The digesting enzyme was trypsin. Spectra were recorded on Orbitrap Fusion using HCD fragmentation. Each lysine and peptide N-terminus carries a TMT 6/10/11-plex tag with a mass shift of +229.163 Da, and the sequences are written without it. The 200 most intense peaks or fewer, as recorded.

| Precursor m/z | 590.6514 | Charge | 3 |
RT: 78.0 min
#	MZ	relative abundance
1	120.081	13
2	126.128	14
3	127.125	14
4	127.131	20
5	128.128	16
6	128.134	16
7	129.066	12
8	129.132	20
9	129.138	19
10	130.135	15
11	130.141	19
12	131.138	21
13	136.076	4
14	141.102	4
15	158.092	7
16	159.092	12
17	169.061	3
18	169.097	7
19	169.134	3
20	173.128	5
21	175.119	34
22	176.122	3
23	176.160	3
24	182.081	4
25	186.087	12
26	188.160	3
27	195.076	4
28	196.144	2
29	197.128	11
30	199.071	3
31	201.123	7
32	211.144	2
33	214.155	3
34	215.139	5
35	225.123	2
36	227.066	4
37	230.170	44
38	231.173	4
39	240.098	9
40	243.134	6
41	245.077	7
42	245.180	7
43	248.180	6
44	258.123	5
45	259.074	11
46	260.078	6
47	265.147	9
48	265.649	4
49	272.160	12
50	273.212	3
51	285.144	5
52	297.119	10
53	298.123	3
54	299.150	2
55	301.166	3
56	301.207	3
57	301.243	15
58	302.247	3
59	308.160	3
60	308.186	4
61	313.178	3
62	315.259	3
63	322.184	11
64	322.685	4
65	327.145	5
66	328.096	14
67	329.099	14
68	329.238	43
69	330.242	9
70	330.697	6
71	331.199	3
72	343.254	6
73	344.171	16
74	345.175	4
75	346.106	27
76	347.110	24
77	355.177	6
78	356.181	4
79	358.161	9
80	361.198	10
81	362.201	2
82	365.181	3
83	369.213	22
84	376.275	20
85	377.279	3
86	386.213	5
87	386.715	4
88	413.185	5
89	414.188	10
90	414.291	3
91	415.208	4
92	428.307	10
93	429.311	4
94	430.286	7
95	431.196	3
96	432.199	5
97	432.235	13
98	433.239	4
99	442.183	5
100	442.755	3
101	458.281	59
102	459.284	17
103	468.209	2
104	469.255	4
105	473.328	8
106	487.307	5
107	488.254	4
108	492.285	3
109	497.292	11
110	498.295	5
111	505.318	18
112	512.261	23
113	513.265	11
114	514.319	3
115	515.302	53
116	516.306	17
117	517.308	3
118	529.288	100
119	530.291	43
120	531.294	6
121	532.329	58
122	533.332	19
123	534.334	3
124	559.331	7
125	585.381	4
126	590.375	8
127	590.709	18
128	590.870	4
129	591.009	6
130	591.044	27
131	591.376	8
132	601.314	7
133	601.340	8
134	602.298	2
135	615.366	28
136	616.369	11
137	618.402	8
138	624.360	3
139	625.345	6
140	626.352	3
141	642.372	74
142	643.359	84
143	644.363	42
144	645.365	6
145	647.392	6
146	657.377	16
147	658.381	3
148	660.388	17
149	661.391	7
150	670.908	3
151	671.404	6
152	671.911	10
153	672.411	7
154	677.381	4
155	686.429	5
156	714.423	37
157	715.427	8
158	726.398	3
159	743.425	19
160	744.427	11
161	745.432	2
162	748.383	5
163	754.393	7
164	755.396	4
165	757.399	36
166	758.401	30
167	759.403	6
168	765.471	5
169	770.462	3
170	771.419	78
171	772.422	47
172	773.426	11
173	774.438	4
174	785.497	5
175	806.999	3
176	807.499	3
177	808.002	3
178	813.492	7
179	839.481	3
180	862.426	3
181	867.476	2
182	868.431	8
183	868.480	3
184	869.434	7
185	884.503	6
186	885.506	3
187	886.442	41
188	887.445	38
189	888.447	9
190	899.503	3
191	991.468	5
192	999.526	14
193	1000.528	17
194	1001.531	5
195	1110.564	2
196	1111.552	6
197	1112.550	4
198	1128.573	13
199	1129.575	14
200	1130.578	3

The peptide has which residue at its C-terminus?
R = arginine.

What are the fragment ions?
  126.13 reporter ion
  127.13 reporter ion
  127.13 reporter ion
  128.13 reporter ion
  128.13 reporter ion
  129.13 reporter ion
  129.14 reporter ion
  130.14 reporter ion
  130.14 reporter ion
  131.14 reporter ion
  141.10 int(PA-CO)
  158.09 y1-NH3
  159.09 W immonium
  169.10 int(PA)
  175.12 y1
  176.12 y1 13C
  186.09 int(GQ)
  211.14 int(LP)
  215.14 int(LE-CO)
  225.12 int(LE-H2O)
  227.07 int(ED-H2O)
  230.17 whole tag
  231.17 whole tag 13C
  243.13 int(LE)
  245.08 int(ED)
  258.12 int(AW)
  265.15 y4++
  265.65 y4++ 13C
  301.24 a1
  302.25 a1 13C
  313.18 y5-NH3++
  329.24 b1
  330.24 b1 13C
  344.17 y2-NH3
  345.18 y2-NH3 13C
  355.18 int(PAW)
  358.16 int(LED)
  361.20 y2
  362.20 y2 13C
  415.21 y3-NH3
  430.29 a2
  432.24 y3
  433.24 y3 13C
  458.28 b2
  459.28 b2 13C
  487.31 a3
  497.29 b3-H2O
  498.30 b3-H2O 13C
  512.26 y4-NH3
  513.27 y4-NH3 13C
  515.30 b3
  516.31 b3 13C
  517.31 b3 13C2
  529.29 y4
  530.29 y4 13C
  531.29 y4 13C2
  615.37 a4
  616.37 a4 13C
  625.35 b4-H2O
  626.35 b4-H2O 13C
  642.37 y5
  643.36 b4
  644.36 b4 13C
  645.37 b4 13C2
  743.43 a5
  744.43 a5 13C
  745.43 a5 13C2
  754.39 b5-NH3
  755.40 b5-NH3 13C
  757.40 y6
  758.40 y6 13C
  759.40 y6 13C2
  771.42 b5
  772.42 b5 13C
  773.43 b5 13C2
  867.48 b6-NH3
  868.43 y7-H2O
  868.48 b6-NH3 13C
  869.43 y7-H2O 13C
  884.50 b6
  885.51 b6 13C
  886.44 y7
  887.45 y7 13C
  888.45 y7 13C2
  999.53 y8
  1000.53 y8 13C
  1001.53 y8 13C2
  1110.56 b8-H2O
  1111.55 b8-NH3
  1112.55 b8-NH3 13C
  1128.57 b8
  1129.58 b8 13C
  1130.58 b8 13C2

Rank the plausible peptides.
VEGQQLEDLPAWR
Chance of being right: 0.99

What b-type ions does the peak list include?
b1, b2, b3, b4, b5, b6 and b8.